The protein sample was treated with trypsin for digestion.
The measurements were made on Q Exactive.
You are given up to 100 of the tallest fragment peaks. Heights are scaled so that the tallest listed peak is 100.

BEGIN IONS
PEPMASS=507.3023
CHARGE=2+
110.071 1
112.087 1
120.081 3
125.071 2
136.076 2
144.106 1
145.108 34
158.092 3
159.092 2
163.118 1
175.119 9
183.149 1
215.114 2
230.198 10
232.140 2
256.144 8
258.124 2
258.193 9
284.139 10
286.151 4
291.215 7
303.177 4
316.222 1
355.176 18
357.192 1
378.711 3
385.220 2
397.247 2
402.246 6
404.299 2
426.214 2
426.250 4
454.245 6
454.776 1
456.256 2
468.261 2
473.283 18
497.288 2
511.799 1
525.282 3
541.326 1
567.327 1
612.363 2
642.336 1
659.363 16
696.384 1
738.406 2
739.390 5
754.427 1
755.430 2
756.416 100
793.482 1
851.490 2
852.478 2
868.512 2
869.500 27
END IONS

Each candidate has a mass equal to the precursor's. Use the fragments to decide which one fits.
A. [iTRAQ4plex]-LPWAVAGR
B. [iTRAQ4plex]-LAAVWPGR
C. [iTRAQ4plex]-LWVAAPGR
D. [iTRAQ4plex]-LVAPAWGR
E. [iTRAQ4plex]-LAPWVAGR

Answer: A
b and y ion matches: 11 for A, 5 for B, 5 for C, 5 for D and 8 for E.

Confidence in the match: 99%
Fragment assignments:
756.416 → y7
145.108 → cleaved tag
355.176 → internal PWA
473.283 → y5
659.363 → y6
284.139 → internal PW
230.198 → a1
258.193 → b1
175.119 → y1
256.144 → internal PW-CO
454.245 → internal PWAV
402.246 → y4
739.390 → y7-NH3
303.177 → y3
286.151 → y3-NH3
158.092 → y1-NH3
378.711 → y7^2+
525.282 → internal PWAVA
159.092 → immonium W
612.363 → b4
215.114 → y2-NH3
258.124 → internal WA
232.140 → y2
456.256 → y5-NH3
385.220 → y4-NH3
357.192 → internal WAV
541.326 → b3
642.336 → y6-NH3
112.087 → immonium R-NH3